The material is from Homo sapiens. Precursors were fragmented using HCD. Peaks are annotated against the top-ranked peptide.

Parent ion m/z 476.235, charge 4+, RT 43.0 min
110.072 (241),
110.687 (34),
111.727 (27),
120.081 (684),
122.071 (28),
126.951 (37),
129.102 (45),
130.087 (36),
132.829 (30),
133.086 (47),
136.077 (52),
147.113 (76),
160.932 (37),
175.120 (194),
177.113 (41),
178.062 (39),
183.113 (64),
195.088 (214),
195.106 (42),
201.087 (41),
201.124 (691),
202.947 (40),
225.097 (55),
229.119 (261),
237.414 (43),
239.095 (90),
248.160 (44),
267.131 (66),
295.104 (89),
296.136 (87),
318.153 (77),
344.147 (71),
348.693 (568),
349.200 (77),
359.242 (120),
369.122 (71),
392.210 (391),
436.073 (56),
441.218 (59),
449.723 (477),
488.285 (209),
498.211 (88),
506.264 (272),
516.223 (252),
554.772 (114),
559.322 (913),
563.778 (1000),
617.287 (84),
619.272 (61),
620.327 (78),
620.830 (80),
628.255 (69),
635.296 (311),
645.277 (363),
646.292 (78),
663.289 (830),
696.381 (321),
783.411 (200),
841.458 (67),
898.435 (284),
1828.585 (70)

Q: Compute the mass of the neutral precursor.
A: The calculation (m/z − 1.00728) × 4 returns 1900.911 Da.

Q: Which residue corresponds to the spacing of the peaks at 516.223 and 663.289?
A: The interval measures 147.066 and matches phenylalanine (F), residue mass 147.068.

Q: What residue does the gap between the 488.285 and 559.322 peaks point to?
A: Here the gap is 71.037, a match for alanine (A) with its residue mass of 71.037.

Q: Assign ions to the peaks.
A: immonium H (110.072), immonium F (120.081), immonium Y (136.077), y1 (175.120), b2 (195.088), internal AE (201.087), internal ID-CO (201.124), internal SH (225.097), internal ID (229.119), b3 (296.136), internal DLD (344.147), y6(2+) (348.693), y3 (359.242), y7(2+) (392.210), y8(2+) (449.723), y4 (488.285), b5-H2O (498.211), y9(2+) (506.264), b5 (516.223), y10-H2O(2+) (554.772), y5 (559.322), y10(2+) (563.778), y11(2+) (620.327), y11(2+) 13C (620.830), a6 (635.296), b6-H2O (645.277), b6 (663.289), y6 (696.381), y7 (783.411), y8 (898.435)

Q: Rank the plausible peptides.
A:
1. GHTYGFIDLDSHAEALR (99%)